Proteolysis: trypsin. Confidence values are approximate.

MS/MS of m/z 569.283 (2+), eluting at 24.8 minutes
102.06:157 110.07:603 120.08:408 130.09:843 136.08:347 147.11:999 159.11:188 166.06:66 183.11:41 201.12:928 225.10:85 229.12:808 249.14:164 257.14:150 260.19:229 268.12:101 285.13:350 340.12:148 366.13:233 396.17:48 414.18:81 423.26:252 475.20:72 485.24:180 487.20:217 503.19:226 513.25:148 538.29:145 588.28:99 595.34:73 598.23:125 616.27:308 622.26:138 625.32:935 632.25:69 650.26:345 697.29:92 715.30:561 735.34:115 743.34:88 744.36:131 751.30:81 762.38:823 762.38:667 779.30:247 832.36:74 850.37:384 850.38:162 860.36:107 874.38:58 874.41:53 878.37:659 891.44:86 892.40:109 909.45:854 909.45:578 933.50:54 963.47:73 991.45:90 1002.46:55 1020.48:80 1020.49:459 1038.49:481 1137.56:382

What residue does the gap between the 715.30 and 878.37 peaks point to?
The peaks are 163.07 apart, matching tyrosine (Y) with residue mass 163.06.

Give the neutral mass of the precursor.
1136.551 Da, i.e. (m/z − 1.00728) × 2.

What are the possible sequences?
VEFHSDYIK
P(correct): 0.99

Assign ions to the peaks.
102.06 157 immonium E
110.07 603 immonium H
120.08 408 immonium F
130.09 843 y1-NH3
136.08 347 immonium Y
147.11 999 y1
159.11 188 ?
166.06 66 ?
183.11 41 ?
201.12 928 a2
225.10 85 internal-HS
229.12 808 b2
249.14 164 ?
257.14 150 internal-FH-CO
260.19 229 ?
268.12 101 ?
285.13 350 internal-FH
340.12 148 internal-HSD
366.13 233 internal-SDY
396.17 48 internal-EFH-H2O
414.18 81 internal-EFH
423.26 252 y3
475.20 72 ?
485.24 180 ?
487.20 217 ?
503.19 226 internal-HSDY
513.25 148 b4
538.29 145 y4
588.28 99 ?
595.34 73 ?
598.23 125 ?
616.27 308 ?
622.26 138 ?
625.32 935 y5
632.25 69 ?
650.26 345 ?
697.29 92 b6-H2O
715.30 561 b6
735.34 115 ?
743.34 88 ?
744.36 131 y6-H2O
751.30 81 ?
762.38 823 y6
762.38 667 ?
779.30 247 ?
832.36 74 ?
850.37 384 a7
850.38 162 ?
860.36 107 b7-H2O
874.38 58 ?
874.41 53 ?
878.37 659 b7
891.44 86 y7-H2O
892.40 109 ?
909.45 854 y7
909.45 578 ?
933.50 54 ?
963.47 73 ?
991.45 90 b8
1002.46 55 ?
1020.48 80 y8-H2O
1020.49 459 ?
1038.49 481 y8
1137.56 382 parent